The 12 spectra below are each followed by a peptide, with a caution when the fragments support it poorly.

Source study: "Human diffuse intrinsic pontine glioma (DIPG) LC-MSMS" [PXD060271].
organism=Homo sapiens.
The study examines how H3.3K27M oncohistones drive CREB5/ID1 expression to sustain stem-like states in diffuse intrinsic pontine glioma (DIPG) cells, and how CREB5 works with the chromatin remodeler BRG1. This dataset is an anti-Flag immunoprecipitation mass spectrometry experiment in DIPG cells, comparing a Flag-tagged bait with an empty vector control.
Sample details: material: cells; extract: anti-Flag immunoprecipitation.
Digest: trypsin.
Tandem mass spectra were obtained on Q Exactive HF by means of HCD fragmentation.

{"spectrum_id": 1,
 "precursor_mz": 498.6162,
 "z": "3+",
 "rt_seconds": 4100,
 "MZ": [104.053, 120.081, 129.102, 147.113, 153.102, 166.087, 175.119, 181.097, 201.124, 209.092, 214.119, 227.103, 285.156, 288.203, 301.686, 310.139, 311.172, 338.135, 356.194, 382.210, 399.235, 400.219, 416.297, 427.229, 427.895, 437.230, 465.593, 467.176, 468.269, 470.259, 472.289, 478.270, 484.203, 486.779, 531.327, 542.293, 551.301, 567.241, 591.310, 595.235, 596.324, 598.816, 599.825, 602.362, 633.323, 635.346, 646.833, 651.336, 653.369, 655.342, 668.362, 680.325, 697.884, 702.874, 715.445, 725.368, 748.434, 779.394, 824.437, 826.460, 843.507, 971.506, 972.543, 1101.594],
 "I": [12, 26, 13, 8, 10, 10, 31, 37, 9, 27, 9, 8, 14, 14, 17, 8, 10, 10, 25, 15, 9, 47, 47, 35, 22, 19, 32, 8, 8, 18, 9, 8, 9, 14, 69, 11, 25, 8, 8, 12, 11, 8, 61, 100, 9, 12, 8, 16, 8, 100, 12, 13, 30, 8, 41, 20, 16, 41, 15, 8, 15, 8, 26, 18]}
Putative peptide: VLT(-18.01)PEEQLADKLR [fairly confident, 85%] or anything else [doubtful, 15%]
Taxon: Homo sapiens
Precursor neutral mass: 1492.827 Da
Stretches of unproven order: L2-T3
Peak assignments: 175.12 y1; 288.20 y2; 416.30 y3; 531.33 y4; 602.36 y5; 301.69 y5^2; 715.45 y6; 843.51 y7; 972.54 y8; 486.78 y8^2; 1101.59 y9; 551.30 y9^2; 599.83 y10^2; 400.22 y10^3; 697.88 y12^2; 465.59 y12^3; 651.34 b6; 779.39 b7; 478.27 y8-NH3^2; 542.29 y9-H2O^2; 591.31 y10-NH3^2; 633.32 b6-H2O; 153.10 internal-T(-18.01)P-CO; 181.10 internal-T(-18.01)P; 209.09 internal-PE-H2O; 227.10 internal-PE; 310.14 internal-T(-18.01)PE; 484.20 internal-PEEQ

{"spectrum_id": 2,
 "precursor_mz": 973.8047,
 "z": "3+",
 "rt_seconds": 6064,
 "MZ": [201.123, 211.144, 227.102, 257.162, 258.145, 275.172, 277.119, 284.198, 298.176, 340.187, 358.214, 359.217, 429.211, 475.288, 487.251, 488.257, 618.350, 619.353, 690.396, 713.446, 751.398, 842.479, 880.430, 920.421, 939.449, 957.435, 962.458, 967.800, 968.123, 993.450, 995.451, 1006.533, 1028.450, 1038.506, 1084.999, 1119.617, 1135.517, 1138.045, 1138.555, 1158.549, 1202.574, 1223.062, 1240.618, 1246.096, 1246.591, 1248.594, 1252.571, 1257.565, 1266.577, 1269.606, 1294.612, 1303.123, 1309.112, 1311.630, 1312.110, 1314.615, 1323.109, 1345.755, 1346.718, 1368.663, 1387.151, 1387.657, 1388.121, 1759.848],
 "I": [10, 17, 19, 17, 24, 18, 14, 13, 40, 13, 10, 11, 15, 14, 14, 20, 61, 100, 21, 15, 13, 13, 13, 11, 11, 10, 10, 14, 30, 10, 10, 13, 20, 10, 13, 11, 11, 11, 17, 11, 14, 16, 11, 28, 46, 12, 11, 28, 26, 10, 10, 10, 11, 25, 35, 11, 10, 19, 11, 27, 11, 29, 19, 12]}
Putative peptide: SPLMSEFQSQISSNPELAAIFESIQK with a potassium ion in place of a proton (+37.956 Da) (unlocalised) [tentative, 40%] or anything else [tentative, 60%]
Precursor neutral mass: 2918.392 Da
Peak assignments: 275.17 y2; 475.29 y4; 751.40 y6; 1138.05 y20^2; 1202.57 y21^2; 1246.10 y22^2; 1311.63 y23^2; 298.18 b3; 429.21 b4; 920.42 b8; 1135.52 b10; 1248.59 b11; 257.16 y2-H2O; 258.15 y2-NH3; 1269.61 y11-NH3; 967.80 parent-H2O^3; 968.12 parent-NH3^3; 1138.56 y20^2 isotope; 1246.59 y22^2 isotope

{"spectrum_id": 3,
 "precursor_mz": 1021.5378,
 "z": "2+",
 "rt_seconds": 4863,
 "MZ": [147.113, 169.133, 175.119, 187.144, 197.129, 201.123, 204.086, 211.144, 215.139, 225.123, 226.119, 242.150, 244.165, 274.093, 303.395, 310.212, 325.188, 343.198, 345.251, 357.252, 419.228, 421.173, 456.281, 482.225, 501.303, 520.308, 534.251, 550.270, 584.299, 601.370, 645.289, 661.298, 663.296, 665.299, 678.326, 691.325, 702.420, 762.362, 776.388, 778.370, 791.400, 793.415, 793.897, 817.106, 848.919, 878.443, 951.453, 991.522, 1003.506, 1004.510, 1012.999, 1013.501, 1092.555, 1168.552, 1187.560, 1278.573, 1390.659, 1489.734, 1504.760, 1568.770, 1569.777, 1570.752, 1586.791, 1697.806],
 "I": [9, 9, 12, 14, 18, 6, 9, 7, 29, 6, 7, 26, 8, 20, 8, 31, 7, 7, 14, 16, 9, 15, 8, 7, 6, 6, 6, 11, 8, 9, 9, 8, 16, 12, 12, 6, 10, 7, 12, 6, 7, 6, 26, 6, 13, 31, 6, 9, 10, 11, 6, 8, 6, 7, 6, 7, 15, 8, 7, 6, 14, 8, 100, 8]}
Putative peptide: LTLQPVD(-18.01)NSTISLQMGTNK [tentative, 55%] or LTLQPVDNS(-18.01)TISLQMGTNK [doubtful, 20%] or LTLQPVDNST(-18.01)ISLQMGTNK [doubtful, 10%]
Taxon: Homo sapiens
Precursor neutral mass: 2041.061 Da
Peak assignments for the first candidate: 147.11 y1; 419.23 y4; 550.27 y5; 678.33 y6; 791.40 y7; 878.44 y8; 991.52 y9; 1092.56 y10; 1390.66 y13; 1489.73 y14; 1586.79 y15; 793.90 y15^2; 215.14 b2; 456.28 b4; 661.30 y6-NH3; 1568.77 y15-H2O; 1569.78 y15-NH3; 1697.81 y16-NH3; 848.92 y16-H2O^2; 197.13 b2-H2O; 310.21 b3-H2O; 187.14 a2; 201.12 internal-IS; 226.12 internal-QP; 242.15 internal-LQ; 325.19 internal-QPV; 343.20 internal-TLQ

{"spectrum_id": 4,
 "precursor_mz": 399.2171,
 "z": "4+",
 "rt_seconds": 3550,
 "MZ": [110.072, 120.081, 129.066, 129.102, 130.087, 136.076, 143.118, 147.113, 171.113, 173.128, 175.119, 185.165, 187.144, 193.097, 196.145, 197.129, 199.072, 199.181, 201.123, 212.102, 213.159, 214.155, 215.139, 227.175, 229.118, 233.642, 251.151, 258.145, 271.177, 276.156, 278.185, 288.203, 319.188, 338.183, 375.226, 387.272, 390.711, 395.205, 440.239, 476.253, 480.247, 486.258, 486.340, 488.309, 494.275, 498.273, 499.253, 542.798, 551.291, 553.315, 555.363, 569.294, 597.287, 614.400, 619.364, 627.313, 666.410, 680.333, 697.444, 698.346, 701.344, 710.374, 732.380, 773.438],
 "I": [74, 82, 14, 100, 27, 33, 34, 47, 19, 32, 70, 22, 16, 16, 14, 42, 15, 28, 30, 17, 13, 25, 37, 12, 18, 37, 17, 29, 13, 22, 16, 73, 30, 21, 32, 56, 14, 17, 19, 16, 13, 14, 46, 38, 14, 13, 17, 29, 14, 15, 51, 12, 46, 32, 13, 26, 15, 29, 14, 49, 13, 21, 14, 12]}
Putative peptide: (+57.02)-VVEVLAGHGHLYSR [doubtful, 25%] or VVE(+57.02)VLAGHGHLYSR [doubtful, 10%] or anything else [leaning, 65%]
Precursor neutral mass: 1592.839 Da
Peak assignments for the first candidate: 175.12 y1; 338.18 y5^2; 732.38 y6; 499.25 y9^2; 710.37 b13^2; 129.10 a1; 110.07 H immonium; 136.08 Y immonium

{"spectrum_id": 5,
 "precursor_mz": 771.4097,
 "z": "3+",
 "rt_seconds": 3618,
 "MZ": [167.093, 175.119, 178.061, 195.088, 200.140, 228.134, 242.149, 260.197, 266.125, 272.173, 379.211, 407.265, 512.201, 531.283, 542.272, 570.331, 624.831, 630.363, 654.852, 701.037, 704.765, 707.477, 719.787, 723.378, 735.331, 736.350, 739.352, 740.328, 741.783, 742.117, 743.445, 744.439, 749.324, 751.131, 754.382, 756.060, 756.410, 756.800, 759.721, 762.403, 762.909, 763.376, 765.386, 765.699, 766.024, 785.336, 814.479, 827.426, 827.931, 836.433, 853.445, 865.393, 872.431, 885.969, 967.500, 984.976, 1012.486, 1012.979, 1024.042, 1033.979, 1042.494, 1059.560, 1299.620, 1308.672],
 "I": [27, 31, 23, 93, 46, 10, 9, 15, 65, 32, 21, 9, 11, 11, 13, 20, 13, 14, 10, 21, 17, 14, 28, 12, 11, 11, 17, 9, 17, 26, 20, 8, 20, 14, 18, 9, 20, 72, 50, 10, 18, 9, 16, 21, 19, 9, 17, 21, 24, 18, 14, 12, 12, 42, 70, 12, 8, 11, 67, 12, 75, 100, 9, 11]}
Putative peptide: no reliable match
Precursor neutral mass: 2311.207 Da

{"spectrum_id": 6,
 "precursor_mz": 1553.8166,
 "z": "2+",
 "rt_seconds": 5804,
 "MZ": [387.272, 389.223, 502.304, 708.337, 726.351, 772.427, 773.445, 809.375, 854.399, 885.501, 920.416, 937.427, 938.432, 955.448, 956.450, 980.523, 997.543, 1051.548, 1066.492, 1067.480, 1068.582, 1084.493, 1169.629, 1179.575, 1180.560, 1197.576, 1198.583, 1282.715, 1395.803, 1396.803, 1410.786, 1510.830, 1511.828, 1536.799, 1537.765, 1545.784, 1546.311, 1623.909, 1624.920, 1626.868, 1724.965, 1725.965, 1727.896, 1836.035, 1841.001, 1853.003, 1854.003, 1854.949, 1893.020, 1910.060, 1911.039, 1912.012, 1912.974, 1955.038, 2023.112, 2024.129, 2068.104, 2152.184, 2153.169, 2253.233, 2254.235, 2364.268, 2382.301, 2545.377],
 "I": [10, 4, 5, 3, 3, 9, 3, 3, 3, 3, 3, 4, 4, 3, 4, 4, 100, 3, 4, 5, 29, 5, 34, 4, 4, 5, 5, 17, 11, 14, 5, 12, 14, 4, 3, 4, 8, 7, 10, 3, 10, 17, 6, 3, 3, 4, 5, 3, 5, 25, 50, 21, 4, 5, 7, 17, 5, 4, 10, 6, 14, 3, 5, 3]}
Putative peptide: FLQSSYQTEIGQTLDLLTAPQGNVDLVR [confident, 99%]
Taxon: Homo sapiens
Precursor neutral mass: 3105.619 Da
Stretches of unproven order: F1-Q3, S4-Y6, P20-Q21, G22-V24, L26-R28
Peak assignments: 387.27 y3; 502.30 y4; 772.43 y7; 997.54 y9; 1068.58 y10; 1169.63 y11; 1282.72 y12; 1395.80 y13; 1510.83 y14; 1623.91 y15; 1724.97 y16; 1853.00 y17; 1910.06 y18; 2023.11 y19; 2152.18 y20; 2253.23 y21; 389.22 b3; 726.35 b6; 854.40 b7; 955.45 b8; 1084.49 b9; 1197.58 b10; 980.52 y9-NH3; 1051.55 y10-NH3; 1893.02 y18-NH3; 2364.27 y22-NH3; 708.34 b6-H2O; 937.43 b8-H2O; 938.43 b8-NH3; 1066.49 b9-H2O; 1067.48 b9-NH3; 1179.58 b10-H2O; 1180.56 b10-NH3; 956.45 b8 isotope; 1198.58 b10 isotope; 1396.80 y13 isotope; 1511.83 y14 isotope; 1624.92 y15 isotope; 1725.97 y16 isotope; 1854.00 y17 isotope; 2024.13 y19 isotope; 2254.24 y21 isotope

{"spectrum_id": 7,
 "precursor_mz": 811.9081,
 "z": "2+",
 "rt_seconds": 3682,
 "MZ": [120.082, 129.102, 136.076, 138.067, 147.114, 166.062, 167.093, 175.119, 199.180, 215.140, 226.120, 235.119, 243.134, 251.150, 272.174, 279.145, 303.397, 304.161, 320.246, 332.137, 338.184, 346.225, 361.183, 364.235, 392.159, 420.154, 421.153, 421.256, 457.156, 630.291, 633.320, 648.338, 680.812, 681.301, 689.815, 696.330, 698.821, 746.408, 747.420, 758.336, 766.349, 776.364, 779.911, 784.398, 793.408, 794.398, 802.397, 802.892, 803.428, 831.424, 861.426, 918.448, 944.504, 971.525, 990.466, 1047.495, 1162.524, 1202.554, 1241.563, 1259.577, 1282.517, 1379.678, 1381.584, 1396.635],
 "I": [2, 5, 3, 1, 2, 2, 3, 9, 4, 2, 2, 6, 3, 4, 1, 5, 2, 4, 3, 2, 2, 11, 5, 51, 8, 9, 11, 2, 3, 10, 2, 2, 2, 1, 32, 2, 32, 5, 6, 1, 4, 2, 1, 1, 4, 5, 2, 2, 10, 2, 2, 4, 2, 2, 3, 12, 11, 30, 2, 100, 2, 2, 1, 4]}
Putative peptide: LIHPDE(+57.02)DISLEER [tentative, 45%] or LIHPDED(+57.02)ISLEER [doubtful, 20%] or anything else [doubtful, 35%]
Precursor neutral mass: 1621.802 Da
Peak assignments for the first candidate: 175.12 y1; 304.16 y2; 633.32 y5; 746.41 y6; 861.43 y7; 1047.50 y8; 1162.52 y9; 1259.58 y10; 630.29 y10^2; 1396.64 y11; 698.82 y11^2; 364.24 b3; 1241.56 y10-H2O; 689.82 y11-H2O^2; 346.23 b3-H2O; 199.18 a2; 802.89 parent-H2O^2; 215.14 internal-LE-CO; 235.12 internal-HP; 243.13 internal-LE; 251.15 internal-IH

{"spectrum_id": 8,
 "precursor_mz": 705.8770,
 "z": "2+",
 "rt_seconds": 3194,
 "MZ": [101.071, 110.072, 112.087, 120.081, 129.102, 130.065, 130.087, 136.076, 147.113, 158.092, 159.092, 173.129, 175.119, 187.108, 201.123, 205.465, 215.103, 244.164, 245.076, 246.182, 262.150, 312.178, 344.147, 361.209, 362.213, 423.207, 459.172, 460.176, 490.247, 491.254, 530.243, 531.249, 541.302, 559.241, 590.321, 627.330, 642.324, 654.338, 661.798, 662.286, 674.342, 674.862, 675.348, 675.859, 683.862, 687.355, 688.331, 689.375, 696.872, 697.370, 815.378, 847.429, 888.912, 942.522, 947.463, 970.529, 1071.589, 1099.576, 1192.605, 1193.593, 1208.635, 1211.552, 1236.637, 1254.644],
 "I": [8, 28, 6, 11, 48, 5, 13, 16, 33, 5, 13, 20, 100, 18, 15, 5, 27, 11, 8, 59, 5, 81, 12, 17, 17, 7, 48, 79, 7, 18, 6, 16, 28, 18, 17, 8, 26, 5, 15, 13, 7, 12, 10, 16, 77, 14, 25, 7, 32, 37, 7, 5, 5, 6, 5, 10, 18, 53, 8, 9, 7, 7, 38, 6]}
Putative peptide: no reliable match
Precursor neutral mass: 1409.739 Da

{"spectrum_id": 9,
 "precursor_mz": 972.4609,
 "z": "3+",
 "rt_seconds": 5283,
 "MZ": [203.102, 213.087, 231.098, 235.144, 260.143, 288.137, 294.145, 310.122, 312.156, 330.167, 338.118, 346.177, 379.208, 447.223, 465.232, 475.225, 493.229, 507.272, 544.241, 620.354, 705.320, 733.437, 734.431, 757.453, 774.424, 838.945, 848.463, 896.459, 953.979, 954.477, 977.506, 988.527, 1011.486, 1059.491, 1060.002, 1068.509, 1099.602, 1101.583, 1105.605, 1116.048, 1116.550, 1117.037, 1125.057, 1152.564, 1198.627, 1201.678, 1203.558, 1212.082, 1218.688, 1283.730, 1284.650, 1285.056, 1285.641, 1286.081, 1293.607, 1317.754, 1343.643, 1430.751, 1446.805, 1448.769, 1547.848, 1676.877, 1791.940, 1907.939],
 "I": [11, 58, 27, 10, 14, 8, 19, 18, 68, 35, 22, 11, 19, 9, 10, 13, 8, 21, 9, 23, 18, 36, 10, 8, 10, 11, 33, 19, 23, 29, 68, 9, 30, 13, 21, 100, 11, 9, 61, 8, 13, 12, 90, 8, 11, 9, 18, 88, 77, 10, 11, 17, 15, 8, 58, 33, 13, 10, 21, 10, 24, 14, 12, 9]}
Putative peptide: unknown
Precursor neutral mass: 2914.361 Da

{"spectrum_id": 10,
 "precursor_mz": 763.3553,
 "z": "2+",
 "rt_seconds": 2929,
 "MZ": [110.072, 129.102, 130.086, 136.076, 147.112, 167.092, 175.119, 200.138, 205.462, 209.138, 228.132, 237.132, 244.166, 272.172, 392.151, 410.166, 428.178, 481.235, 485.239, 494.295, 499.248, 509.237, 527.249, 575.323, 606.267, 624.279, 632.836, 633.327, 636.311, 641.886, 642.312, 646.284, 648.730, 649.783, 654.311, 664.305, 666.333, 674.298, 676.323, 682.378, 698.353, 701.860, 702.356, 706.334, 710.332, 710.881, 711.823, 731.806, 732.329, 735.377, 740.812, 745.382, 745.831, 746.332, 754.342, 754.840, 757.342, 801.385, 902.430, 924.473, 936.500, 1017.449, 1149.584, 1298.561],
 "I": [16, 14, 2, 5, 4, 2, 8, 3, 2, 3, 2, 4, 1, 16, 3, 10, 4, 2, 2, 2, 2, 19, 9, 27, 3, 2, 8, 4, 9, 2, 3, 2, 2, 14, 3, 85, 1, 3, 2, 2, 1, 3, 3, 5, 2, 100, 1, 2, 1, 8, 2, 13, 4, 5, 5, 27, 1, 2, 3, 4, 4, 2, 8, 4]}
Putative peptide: NISH(+57.02)DTFGTTYGR [leaning, 75%] or anything else [doubtful, 25%]
Precursor neutral mass: 1524.696 Da
Peak assignments: 175.12 y1; 654.31 y6; 801.39 y7; 902.43 y8; 1017.45 y9; 606.27 y10^2; 1298.56 y11; 649.78 y11^2; 706.33 y12^2; 228.13 b2; 509.24 b4; 624.28 b5; 636.31 y6-H2O; 428.18 b7-NH3^2; 200.14 a2; 754.34 parent-H2O^2; 754.84 parent-NH3^2; 110.07 H immonium; 136.08 Y immonium

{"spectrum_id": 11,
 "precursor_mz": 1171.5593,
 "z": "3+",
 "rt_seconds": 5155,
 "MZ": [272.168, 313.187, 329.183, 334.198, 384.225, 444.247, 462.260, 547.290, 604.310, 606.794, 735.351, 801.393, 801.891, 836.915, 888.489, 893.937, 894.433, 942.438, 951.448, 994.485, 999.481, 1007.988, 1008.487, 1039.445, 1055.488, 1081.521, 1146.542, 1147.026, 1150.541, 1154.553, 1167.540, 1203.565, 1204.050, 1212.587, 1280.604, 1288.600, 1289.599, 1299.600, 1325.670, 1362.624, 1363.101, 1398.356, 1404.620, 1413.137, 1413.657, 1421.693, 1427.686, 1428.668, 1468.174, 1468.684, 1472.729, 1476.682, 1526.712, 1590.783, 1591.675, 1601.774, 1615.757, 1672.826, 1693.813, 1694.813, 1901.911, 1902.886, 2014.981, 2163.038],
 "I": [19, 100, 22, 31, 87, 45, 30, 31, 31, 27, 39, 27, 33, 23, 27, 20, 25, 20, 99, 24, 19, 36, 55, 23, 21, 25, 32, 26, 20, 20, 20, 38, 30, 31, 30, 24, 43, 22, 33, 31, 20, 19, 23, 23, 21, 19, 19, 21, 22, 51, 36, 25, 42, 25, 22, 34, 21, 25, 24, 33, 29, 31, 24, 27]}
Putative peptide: AIQAYGMKPHDIFEANDLFENGNM(+15.99)TQVQTTL [confident, 99%]
Taxon: Homo sapiens
Precursor neutral mass: 3511.656 Da
Stretches of unproven order: A1-Q3, K8-D11, E20-N23, M24-Q26, T29-L31
Peak assignments: 334.20 y3; 462.26 y4; 313.19 b3; 384.23 b4; 547.29 b5; 604.31 b6; 735.35 b7; 1212.59 b11; 606.79 b11^2; 1325.67 b12; 1472.73 b13; 1601.77 b14; 801.39 b14^2; 1672.83 b15; 836.92 b15^2; 893.94 b16^2; 1901.91 b17; 951.45 b17^2; 2014.98 b18; 1007.99 b18^2; 1081.52 b19^2; 1288.60 b23^2; 1476.68 b26^2; 444.25 y4-H2O; 942.44 b17-H2O^2; 999.48 b18-NH3^2; 1468.17 b26-NH3^2; 329.18 internal-TQV; 801.89 b14^2 isotope; 894.43 b16^2 isotope; 1008.49 b18^2 isotope; 1468.68 b26-NH3^2 isotope

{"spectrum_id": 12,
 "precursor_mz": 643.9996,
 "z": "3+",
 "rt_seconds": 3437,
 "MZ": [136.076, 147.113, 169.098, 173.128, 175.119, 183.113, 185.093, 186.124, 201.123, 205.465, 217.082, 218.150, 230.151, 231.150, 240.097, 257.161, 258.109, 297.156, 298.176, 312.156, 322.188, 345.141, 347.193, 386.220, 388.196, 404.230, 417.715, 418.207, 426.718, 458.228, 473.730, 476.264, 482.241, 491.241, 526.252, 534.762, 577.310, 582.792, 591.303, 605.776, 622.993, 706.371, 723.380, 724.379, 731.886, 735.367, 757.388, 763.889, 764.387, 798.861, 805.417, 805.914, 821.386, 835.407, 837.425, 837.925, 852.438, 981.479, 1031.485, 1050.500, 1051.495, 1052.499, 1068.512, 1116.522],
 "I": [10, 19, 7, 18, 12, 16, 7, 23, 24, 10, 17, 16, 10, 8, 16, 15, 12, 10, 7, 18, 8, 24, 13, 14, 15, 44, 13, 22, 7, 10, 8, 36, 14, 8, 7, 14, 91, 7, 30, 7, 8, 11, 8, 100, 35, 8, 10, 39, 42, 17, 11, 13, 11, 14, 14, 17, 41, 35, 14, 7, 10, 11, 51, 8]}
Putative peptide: AGKFPSLLTH(+57.02)NENM(+15.99)VAK [doubtful, 35%] or anything else [leaning, 65%]
Precursor neutral mass: 1928.977 Da
Peak assignments: 147.11 y1; 218.15 y2; 821.39 y7; 1116.52 y9; 763.89 y13^2; 837.43 y14^2; 257.16 b3; 404.23 b4; 201.12 y2-NH3; 757.39 y7-CH4SO; 731.89 y13-CH4SO^2; 386.22 b4-H2O; 764.39 y13^2 isotope; 837.93 y14^2 isotope